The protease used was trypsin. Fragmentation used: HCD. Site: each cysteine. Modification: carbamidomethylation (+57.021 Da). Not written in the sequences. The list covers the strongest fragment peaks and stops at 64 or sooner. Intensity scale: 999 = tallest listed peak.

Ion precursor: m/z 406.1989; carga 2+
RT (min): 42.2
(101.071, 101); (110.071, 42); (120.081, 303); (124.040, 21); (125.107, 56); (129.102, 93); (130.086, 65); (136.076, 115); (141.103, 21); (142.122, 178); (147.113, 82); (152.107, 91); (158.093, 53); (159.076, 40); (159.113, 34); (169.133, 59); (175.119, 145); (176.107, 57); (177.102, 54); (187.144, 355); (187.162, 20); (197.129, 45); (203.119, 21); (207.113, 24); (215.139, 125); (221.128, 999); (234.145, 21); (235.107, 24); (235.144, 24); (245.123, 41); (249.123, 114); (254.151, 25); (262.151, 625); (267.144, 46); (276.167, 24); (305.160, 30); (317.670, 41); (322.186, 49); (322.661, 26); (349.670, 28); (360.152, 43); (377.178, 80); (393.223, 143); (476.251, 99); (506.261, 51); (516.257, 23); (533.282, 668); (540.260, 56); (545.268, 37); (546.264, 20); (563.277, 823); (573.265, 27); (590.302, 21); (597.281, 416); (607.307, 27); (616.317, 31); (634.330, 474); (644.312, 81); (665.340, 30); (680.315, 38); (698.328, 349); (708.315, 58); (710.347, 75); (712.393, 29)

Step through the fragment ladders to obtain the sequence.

The neutral mass is 810.383 Da for the 2+ precursor at m/z 406.1989.

The y ions, taken from the C-terminus, build up from water plus a proton (19.018):
y1 175.119: +156.101 = R
y2 262.151: +87.032 = S
y3 377.178: +115.027 = D
y(n) 563.277: +186.099 = possibly W, or S + V (order not shown)
y(n) 710.347: +147.070 = F
Step from the final y ion to the whole peptide (MH+): 101.04 = T

These steps get as far as TF<gap 186.099>DSR, leaving the gaps open.

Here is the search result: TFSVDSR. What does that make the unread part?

- SV: calculated 186.100, observed 186.099
Calculated mass 810.387 Da; observed 810.383 Da.

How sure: 99%
Matched peaks:
| m/z | ion |
|---|---|
| 221.128 | a(2) |
| 563.277 | y(5) |
| 262.151 | y(2) |
| 120.081 | immonium F |
| 175.119 | y(1) |
| 249.123 | b(2) |
| 377.178 | y(3) |
| 710.347 | y(6) |
| 158.093 | y(1)-NH3 |
| 360.152 | y(3)-NH3 |
| 245.123 | y(2)-NH3 |
| 545.268 | y(5)-H2O |
| 207.113 | internal FS-CO |
| 235.107 | internal FS |